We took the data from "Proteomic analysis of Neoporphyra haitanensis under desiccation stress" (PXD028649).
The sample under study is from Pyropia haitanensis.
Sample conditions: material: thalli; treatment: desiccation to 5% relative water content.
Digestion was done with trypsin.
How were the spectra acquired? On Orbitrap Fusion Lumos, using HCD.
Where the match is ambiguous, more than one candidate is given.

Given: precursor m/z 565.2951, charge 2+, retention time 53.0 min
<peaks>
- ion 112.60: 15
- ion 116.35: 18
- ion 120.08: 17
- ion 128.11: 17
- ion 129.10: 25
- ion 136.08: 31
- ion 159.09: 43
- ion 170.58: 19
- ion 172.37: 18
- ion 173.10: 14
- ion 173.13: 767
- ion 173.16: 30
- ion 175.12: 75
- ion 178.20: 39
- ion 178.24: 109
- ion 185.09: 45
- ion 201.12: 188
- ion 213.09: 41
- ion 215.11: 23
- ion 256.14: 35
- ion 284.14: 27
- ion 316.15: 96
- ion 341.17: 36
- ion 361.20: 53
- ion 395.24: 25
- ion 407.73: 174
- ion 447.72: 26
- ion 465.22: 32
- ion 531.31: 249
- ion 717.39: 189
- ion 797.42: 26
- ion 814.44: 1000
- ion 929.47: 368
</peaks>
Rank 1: TVDPWGLWR
Probability: 0.99
Next best: none
Monoisotopic mass: 1128.5716 Da
Bonds covered: 6 of 8
Measured neutral mass: 1128.576 Da
Peaks accounted for: 814.44 (y6), 173.13 (a2), 929.47 (y7), 531.31 (y4), 717.39 (y5), 201.12 (b2), 407.73 (y6++), 316.15 (b3), 175.12 (y1), 361.20 (y2), 185.09 (internal DP-CO), 159.09 (imm(W)), 213.09 (internal DP), 256.14 (internal PW-CO), 284.14 (internal PW), 797.42 (y6-NH3), 215.11 (internal VD)